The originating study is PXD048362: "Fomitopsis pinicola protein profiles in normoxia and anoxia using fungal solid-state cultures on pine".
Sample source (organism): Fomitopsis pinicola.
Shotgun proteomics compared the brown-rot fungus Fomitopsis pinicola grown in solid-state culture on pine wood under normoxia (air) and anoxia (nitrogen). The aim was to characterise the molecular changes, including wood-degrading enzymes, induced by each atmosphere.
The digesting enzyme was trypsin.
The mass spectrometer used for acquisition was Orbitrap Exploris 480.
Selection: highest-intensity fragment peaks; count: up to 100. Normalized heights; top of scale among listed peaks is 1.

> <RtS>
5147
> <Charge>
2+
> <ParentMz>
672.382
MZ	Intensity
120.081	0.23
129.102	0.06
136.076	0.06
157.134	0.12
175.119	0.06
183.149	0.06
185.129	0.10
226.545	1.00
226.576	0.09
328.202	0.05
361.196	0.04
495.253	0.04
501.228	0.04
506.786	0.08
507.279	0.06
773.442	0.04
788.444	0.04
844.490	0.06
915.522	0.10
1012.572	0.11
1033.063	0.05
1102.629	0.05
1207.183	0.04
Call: AIFPAAIDGDLLK (90%)
Modified residues: none
Monoisotopic mass: 1342.7497 Da
Matched intensity: 35%
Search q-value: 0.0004
Neutral mass: 1342.749 Da
Order not shown by the fragments: A1-I2, I7-K13
Explained peaks:
imm(F) 120.081
y1-H2O 129.102
a2 157.134
b2 185.129
y10++ 506.786
y7 773.442
y8 844.490
y9 915.522
y10 1012.572